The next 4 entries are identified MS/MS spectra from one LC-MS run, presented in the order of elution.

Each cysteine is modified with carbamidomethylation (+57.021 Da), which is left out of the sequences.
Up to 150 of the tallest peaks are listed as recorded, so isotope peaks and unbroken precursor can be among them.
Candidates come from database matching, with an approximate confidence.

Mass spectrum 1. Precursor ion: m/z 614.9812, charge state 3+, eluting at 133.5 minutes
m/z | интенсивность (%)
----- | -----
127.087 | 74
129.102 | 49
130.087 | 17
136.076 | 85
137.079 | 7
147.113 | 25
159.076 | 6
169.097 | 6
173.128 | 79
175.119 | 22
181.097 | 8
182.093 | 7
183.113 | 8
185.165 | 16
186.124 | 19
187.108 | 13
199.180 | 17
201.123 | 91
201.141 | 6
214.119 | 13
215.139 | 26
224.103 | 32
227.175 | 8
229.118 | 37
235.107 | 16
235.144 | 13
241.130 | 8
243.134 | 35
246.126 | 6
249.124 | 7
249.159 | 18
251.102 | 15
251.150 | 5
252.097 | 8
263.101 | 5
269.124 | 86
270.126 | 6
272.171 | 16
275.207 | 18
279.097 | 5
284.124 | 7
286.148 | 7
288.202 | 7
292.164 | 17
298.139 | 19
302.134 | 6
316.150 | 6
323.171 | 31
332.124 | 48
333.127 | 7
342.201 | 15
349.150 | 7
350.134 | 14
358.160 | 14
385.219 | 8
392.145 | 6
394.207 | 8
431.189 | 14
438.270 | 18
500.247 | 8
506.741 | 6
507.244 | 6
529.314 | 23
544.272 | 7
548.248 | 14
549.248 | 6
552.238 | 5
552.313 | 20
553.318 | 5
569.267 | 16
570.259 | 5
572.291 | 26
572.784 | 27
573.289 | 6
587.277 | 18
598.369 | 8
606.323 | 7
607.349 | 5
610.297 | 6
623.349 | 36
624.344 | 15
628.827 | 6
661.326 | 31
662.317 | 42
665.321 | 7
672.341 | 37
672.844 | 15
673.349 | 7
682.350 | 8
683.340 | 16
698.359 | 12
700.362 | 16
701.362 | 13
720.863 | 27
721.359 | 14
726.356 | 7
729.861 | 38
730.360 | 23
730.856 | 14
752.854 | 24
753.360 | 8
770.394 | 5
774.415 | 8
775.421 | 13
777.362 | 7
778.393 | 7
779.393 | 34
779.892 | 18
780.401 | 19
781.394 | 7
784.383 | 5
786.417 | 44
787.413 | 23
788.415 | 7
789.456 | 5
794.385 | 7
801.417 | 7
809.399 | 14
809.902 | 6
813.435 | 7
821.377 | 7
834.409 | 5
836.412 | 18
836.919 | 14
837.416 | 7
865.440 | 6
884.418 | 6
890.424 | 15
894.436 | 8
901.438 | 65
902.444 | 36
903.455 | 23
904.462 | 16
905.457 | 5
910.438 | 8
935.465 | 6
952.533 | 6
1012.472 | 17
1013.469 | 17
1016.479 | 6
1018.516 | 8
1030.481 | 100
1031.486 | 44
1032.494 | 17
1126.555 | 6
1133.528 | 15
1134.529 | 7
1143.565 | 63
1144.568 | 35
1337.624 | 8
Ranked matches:
#1 (carb)-KNVDSILEDYANYKK - confident, 99%
Modifications: carbamylation on the N-terminus; Bond coverage: 14 of 14; Taxon: Homo sapiens; Measured neutral mass: 1841.922 Da; Order not fixed by the main ion series: none
Fragment matches: y8 at 1030.481; internal SI at 201.123; b2-17 at 269.124; imm. Y at 136.076; internal SI-28 at 173.128; y7 at 901.438; y9 at 1143.565; y1-18 at 129.102; y8 iso1 at 1031.486; y6 at 786.417; y12(2+) at 729.861; y11(2+) at 672.341; y7 iso1 at 902.444; y5 at 623.349; y9 iso1 at 1144.568; internal LE at 243.134; y13(2+) at 779.393; y9(2+) at 572.291; internal LE-28 at 215.139; y1 at 147.113; y12(2+) iso1 at 730.360; y7 iso2 at 903.455; y4 at 552.313; internal DSI-18 at 298.139; internal NV-28 at 186.124; y13(2+) iso2 at 780.401; b5 at 587.277; y2 at 275.207; y3 at 438.270; y13(2+) iso1 at 779.892; y14(2+) at 836.412; y8-18 iso1 at 1013.469; y1-17 at 130.087; y8-18 at 1012.472; internal YK at 292.164; y8 iso2 at 1032.494; internal IL-28 at 199.180; y7 iso3 at 904.462; b6 at 700.362; internal YA at 235.107; b6-17 at 683.340; b5-18 at 569.267; y11(2+) iso1 at 672.844; internal DY-28 at 251.102; y12(2+) iso2 at 730.856; y14(2+) iso1 at 836.919; internal LED at 358.160; internal DYA at 350.134; b6 iso1 at 701.362; internal NV at 214.119; internal IL at 227.175; b6-18 at 682.350; b3 at 385.219; internal SI-18 at 183.113; b4 at 500.247; b7 at 813.435; y14(2+) iso2 at 837.416; internal VDS-18 at 284.124; y5-17 at 606.323; imm. Y iso1 at 137.079; internal YAN at 349.150; b2 at 286.148; y11(2+) iso2 at 673.349; y10(2+) at 628.827; internal VDS at 302.134; b2-17 iso1 at 270.126; y7-17 at 884.418; y8-18(2+) iso1 at 507.244; y8-18(2+) at 506.741; internal DSI at 316.150; y4 iso1 at 553.318; internal DY at 279.097; y13-18(2+) at 770.394

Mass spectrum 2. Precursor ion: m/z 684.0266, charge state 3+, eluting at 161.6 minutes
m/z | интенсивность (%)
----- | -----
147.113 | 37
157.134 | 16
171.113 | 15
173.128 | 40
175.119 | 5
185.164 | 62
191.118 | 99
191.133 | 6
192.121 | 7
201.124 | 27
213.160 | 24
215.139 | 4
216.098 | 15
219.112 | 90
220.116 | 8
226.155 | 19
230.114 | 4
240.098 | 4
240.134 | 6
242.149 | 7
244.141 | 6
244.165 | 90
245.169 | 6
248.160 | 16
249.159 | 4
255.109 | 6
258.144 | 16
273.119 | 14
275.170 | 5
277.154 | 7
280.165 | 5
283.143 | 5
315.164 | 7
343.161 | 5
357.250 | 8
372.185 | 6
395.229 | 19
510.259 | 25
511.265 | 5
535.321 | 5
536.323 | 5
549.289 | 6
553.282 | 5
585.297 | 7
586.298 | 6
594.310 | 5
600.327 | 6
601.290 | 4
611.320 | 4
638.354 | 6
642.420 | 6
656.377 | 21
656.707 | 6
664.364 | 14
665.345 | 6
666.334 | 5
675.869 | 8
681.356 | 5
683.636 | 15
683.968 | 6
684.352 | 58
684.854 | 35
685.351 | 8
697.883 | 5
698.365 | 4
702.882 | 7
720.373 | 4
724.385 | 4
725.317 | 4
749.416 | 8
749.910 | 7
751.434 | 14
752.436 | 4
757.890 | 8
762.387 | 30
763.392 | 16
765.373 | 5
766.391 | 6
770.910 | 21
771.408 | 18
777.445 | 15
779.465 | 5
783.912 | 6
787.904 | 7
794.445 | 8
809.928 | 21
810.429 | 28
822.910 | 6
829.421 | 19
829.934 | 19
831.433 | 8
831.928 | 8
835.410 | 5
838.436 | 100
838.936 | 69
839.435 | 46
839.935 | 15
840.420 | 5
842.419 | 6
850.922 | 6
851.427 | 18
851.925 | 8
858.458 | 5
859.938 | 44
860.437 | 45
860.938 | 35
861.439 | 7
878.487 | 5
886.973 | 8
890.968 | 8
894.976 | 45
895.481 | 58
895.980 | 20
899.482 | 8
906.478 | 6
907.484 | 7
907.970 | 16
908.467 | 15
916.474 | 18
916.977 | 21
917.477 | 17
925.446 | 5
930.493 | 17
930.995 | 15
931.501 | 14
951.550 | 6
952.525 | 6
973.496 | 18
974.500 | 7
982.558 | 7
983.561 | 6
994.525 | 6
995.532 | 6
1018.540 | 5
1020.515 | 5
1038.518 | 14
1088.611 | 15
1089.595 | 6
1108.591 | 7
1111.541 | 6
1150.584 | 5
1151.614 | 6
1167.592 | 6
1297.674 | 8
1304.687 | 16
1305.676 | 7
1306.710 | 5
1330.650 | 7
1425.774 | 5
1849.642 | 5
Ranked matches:
#1 (carb)-FAIGSQVSEHSIIKDFTK - confident, 99%
Modifications: carbamylation on the N-terminus; Bond coverage: 13 of 17; Taxon: Homo sapiens; Measured neutral mass: 2049.058 Da; Order not fixed by the main ion series: S5-V7, S8-E9, S11-I12
Fragment matches: y15(2+) at 838.436; y15(2+) iso1 at 838.936; y16(2+) iso1 at 895.481; y15(2+) iso2 at 839.435; y16(2+) at 894.976; y1 at 147.113; y14(2+) iso1 at 810.429; y4 at 510.259; y14(2+) at 809.928; b14(2+) at 770.910; y16(2+) iso2 at 895.980; y3 at 395.229; b14(2+) iso1 at 771.408; y17(2+) at 930.493; y2 at 248.160; y11 at 1304.687; internal IGS at 258.144; y15(2+) iso3 at 839.935; y9 at 1088.611; y17(2+) iso1 at 930.995; internal GSQ at 273.119; y6 at 751.434; y17(2+) iso2 at 931.501; y13-17(2+) at 757.890; internal SQV at 315.164; internal AIG at 242.149; y5 at 638.354; internal GSQV at 372.185; internal IGS-18 at 240.134; y10-18(2+) at 600.327; y8 at 951.550; internal GSQ-18 at 255.109; y4 iso1 at 511.265; y6 iso1 at 752.436

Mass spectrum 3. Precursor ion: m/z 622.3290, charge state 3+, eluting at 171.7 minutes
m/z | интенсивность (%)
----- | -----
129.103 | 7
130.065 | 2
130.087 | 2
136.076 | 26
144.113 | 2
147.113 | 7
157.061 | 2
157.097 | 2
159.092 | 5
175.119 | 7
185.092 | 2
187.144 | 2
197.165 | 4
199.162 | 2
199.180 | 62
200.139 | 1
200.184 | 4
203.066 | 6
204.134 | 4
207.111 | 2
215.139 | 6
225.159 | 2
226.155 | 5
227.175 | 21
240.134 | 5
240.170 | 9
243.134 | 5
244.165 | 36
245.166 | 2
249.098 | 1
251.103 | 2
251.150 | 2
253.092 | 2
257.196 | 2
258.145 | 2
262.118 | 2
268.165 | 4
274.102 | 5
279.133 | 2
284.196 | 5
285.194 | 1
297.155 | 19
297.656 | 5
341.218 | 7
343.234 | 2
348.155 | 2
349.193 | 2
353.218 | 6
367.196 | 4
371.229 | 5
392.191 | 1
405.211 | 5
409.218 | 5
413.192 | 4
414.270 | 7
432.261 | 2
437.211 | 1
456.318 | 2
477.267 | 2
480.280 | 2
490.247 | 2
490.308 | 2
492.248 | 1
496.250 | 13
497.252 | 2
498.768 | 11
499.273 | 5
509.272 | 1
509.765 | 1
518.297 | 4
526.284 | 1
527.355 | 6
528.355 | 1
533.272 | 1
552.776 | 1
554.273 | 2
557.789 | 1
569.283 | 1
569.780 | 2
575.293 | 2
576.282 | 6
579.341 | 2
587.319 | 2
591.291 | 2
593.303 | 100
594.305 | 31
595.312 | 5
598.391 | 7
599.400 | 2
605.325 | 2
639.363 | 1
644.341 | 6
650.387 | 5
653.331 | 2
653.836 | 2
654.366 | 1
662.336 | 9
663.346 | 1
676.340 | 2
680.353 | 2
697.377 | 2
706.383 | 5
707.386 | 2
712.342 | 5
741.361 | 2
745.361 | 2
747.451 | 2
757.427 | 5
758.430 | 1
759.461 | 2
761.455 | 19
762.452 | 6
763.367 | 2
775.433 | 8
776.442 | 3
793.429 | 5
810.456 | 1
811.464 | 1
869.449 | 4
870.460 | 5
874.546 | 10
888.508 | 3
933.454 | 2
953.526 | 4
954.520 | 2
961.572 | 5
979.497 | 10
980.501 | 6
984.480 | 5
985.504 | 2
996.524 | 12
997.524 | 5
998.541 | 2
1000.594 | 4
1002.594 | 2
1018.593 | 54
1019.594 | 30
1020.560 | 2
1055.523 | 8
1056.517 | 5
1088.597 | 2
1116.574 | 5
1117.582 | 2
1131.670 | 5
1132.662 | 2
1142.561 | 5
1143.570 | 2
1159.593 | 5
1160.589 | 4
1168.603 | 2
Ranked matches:
#1 (carb)-KLFQHIADYLPSYAR - confident, 99%
Modifications: carbamylation on the N-terminus; Bond coverage: 12 of 14; Taxon: Homo sapiens; Measured neutral mass: 1863.965 Da; Order not fixed by the main ion series: K1-L2, Y13-A14
Fragment matches: y5 at 593.303; y5 iso1 at 594.305; imm. Y at 136.076; y5(2+) at 297.155; y4 at 496.250; b8 at 996.524; b8(2+) at 498.768; b8-17 at 979.497; y9 at 1055.523; y1 at 175.119; y5-17 at 576.282; b8-17 iso1 at 980.501; b8 iso1 at 997.524; y5 iso2 at 595.312; y5(2+) iso1 at 297.656; y8 at 984.480; y6 at 706.383; y3 at 409.218; b9-17 at 1142.561; b8(2+) iso1 at 499.273; b6-17 at 793.429; b9 at 1159.593; b2-17 at 268.165; b9 iso1 at 1160.589; y7 at 869.449; internal FQH at 413.192; y5-18 at 575.293; b5 at 697.377; y4 iso1 at 497.252; y11(2+) at 653.331; b9-17 iso1 at 1143.570; a1 at 144.113; y10 at 1168.603; b5-17 at 680.353; b8-17(2+) at 490.247; y6 iso1 at 707.386; b3 at 432.261; y11(2+) iso1 at 653.836; a2 at 257.196; internal PSY at 348.155; b5(2+) at 349.193; b2 at 285.194; y3-17 at 392.191; b6 at 810.456; b6 iso1 at 811.464; internal HIAD at 437.211

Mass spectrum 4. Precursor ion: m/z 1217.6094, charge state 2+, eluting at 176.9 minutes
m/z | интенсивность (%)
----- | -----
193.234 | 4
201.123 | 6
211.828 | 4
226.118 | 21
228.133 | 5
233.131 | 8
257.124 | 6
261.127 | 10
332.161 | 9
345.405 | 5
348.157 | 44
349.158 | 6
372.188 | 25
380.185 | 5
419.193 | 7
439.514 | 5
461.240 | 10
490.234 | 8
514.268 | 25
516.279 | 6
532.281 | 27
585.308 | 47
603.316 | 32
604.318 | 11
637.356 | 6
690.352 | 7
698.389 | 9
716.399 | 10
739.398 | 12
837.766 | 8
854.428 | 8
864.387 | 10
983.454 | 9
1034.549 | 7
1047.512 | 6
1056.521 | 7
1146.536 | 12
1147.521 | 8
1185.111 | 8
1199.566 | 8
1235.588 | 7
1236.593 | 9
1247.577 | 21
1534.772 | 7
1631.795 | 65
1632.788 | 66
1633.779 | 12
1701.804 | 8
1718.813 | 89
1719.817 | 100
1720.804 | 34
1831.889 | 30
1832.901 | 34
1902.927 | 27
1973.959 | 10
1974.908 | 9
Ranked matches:
#1 TVM(ox)IAAISPSSLTYEDTYNTLK - confident, 99%
Modifications: oxidation on M3; Bond coverage: 12 of 21; Taxon: Homo sapiens; Measured neutral mass: 2433.204 Da; Order not fixed by the main ion series: T1-V2, P9-L12, T17-K22
Fragment matches: y15 iso1 at 1719.817; y15 at 1718.813; y14 iso1 at 1632.788; y14 at 1631.795; b6-18 at 585.308; b3 at 348.157; y16 iso1 at 1832.901; b6 at 603.316; y16 at 1831.889; b5 at 532.281; y17 at 1902.927; b5-18 at 514.268; y10 at 1247.577; y14 iso2 at 1633.779; y6 at 739.398; y9 at 1146.536; b6 iso1 at 604.318; b7 at 716.399; b4 at 461.240; y18 at 1973.959; internal M(ox)I at 261.127; internal M(ox)IA at 332.161; y8 at 983.454; b7-18 at 698.389; internal M(ox)I-28 at 233.131; y7 at 854.428; y15-17 at 1701.804; b11-18 at 1056.521; b3 iso1 at 349.158; b2 at 201.123

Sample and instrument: Sample: Homo sapiens. Experimental condition: strain: LoVo. Protease: trypsin. Fragmentation: HCD.